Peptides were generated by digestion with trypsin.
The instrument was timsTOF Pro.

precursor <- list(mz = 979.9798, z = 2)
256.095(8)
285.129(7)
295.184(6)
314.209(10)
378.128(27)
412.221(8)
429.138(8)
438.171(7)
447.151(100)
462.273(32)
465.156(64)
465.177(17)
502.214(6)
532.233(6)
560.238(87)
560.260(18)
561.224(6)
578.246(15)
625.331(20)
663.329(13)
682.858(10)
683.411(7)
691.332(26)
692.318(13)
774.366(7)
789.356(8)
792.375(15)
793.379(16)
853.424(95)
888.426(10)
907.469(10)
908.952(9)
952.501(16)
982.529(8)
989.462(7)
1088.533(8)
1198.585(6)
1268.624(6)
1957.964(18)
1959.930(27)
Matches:
  (fo)-YDASLITNTVPMYPAFK - 90%
PTMs: formylation on the N-terminus | Molecular formula: C91H135N19O27S | Precursor mass error: -2.3 ppm | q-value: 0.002
Ions assigned:
  314.209 internal SLI
  378.128 b3
  412.221 internal NTVP
  447.151 b4-H2O
  462.273 y4
  465.156 b4
  560.238 b5-H2O
  578.246 b5
  625.331 y5
  663.329 a6
  682.858 y12-NH3²⁺
  691.332 b6
  774.366 b7-H2O
  792.375 b7
  853.424 y7
  888.426 b8-H2O
  952.501 y8
  989.462 b9-H2O
  1088.533 b10-H2O
  1268.624 y11